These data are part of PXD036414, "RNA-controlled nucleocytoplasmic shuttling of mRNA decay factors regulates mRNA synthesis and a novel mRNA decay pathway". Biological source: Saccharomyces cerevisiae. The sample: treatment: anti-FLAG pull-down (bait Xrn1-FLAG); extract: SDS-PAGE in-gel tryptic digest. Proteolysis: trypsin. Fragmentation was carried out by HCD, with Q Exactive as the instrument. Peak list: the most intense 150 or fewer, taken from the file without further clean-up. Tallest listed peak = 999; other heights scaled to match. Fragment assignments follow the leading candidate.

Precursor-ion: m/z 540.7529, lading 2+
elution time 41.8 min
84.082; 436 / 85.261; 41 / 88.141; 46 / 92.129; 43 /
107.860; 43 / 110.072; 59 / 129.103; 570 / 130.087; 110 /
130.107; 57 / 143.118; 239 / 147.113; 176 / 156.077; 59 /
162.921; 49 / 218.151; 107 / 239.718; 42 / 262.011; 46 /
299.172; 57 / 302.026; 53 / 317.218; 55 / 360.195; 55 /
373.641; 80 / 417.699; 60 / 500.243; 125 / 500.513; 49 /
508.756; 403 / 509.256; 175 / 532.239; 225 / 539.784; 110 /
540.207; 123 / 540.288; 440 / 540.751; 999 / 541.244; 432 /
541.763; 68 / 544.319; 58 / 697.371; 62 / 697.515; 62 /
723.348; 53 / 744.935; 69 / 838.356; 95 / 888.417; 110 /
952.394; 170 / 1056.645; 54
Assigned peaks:
m/z 84.082: immonium K-NH3
m/z 129.103: y1-H2O
m/z 130.087: y1-NH3
m/z 130.107: y1-H2O iso1
m/z 147.113: y1
m/z 218.151: y2
m/z 317.218: y3
m/z 373.641: b7-H2O²⁺
m/z 508.756: p-CH4SO²⁺
m/z 509.256: p-CH4SO²⁺ iso1
m/z 532.239: p-NH3²⁺
m/z 540.751: p²⁺
m/z 723.348: y7
m/z 838.356: y8
m/z 952.394: y9
Peptide call: KNDDGSM[+15.9949]VAK
Certainty: very high
Elemental formula: C42H73N13O18S | Calculated mass: 1079.4917 Da | Error: -0.4 ppm | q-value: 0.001 | Protein: Glutamate--tRNA ligase, cytoplasmic (GUS1, P46655) | Residues: 586-595